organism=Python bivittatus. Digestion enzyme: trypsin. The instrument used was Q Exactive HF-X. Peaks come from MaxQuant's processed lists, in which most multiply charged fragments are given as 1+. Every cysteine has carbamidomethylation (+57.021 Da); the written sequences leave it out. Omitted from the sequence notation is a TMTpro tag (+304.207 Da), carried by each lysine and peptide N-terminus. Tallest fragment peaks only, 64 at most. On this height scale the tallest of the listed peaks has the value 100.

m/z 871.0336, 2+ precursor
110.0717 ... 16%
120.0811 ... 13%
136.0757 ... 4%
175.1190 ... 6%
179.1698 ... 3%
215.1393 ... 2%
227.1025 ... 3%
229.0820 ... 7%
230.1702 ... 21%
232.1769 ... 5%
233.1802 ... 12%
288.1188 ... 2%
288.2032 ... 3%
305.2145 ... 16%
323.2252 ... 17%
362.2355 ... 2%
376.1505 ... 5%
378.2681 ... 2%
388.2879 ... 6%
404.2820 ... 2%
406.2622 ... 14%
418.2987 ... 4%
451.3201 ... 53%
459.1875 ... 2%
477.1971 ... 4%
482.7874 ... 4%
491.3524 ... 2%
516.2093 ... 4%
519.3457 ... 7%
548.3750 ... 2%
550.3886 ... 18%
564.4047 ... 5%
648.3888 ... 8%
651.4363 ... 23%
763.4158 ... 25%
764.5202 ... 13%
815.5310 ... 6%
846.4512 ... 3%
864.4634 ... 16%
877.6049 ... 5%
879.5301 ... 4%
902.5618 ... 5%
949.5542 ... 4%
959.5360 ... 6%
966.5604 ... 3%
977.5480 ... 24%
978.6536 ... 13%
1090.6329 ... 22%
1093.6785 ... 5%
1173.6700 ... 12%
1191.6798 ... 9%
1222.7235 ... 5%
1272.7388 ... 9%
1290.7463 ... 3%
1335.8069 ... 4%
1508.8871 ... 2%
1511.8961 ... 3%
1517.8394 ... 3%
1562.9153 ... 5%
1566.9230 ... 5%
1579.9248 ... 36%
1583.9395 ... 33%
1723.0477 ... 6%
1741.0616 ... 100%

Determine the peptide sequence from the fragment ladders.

The precursor has m/z 871.0336 and charge 2+, which gives a neutral mass of 1740.053 Da.

y ions, from the C-terminus, starting at water plus a proton (19.018):
y1 451.3201: +432.3023 = K(+304.21)
y2 550.3886: +99.0685 = V
y3 651.4363: +101.0477 = T
y4 764.5202: +113.0839 = L/I
y5 877.6049: +113.0847 = L/I
y6 978.6536: +101.0487 = T
y7 1093.6785: +115.0249 = D
y8 1222.7235: +129.0450 = E
y9 1335.8069: +113.0834 = L/I
Going from the last y ion to the whole peptide (MH+): 405.25 = T with the terminal +304.21

Stepping through the b ions from the N-terminus, beginning from a proton (1.007):
b1 406.2622: +405.2549 = T with the terminal +304.21
b2 519.3457: +113.0835 = L/I
b3 648.3888: +129.0431 = E
b4 763.4158: +115.0270 = D
b5 864.4634: +101.0476 = T
b6 977.5480: +113.0846 = L/I
b7 1090.6329: +113.0849 = L/I
b8 1191.6798: +101.0469 = T
b9 1290.7463: +99.0665 = V
Remainder from the last b ion to MH+ minus water: 432.30 = K(+304.21)

For the matched peptide, TIEDTLLTVK, the calculated mass is 1740.053 Da. The steps do not tell L from I, so the letters chosen there are not shown by the ladders.

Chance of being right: 0.99
Peak assignments: 1741.0616 is precursor | 451.3201 is y1 | 763.4158 is b4 | 977.5480 is b6 | 651.4363 is y3 | 1090.6329 is b7 | 550.3886 is y2 | 305.2145 is cleaved tag | 864.4634 is b5 | 406.2622 is b1 | 764.5202 is y4 | 978.6536 is y6 | 1173.6700 is b8-H2O | 1191.6798 is b8 | 1272.7388 is b9-H2O | 648.3888 is b3 | 519.3457 is b2 | 959.5360 is b6-H2O | 1222.7235 is y8 | 1093.6785 is y7 | 877.6049 is y5 | 1335.8069 is y9 | 949.5542 is a6 | 846.4512 is b5-H2O | 1290.7463 is b9 | 215.1393 is int. TL | 378.2681 is a1 | 491.3524 is a2